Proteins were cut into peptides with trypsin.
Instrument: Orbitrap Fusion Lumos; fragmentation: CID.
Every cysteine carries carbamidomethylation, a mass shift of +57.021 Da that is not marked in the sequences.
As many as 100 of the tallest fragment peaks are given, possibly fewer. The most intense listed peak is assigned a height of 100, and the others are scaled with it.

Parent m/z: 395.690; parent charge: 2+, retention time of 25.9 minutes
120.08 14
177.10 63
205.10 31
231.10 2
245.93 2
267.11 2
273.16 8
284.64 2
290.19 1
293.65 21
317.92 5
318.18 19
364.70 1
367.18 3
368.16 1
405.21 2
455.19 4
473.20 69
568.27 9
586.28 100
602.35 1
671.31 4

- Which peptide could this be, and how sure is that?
  GFISHET (secure)

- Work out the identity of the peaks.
  473.20 y4
586.28 y5
293.65 y5++
367.18 y6++
205.10 b2
318.18 b3
405.21 b4
671.31 b6
231.10 y2-H2O
368.16 y3-H2O
455.19 y4-H2O
568.27 y5-H2O
284.64 y5-H2O++
177.10 a2
290.19 a3
267.11 internal HE
120.08 immonium F

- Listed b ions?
  b2, b3, b4 and b6.

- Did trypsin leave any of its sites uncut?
  No missed sites.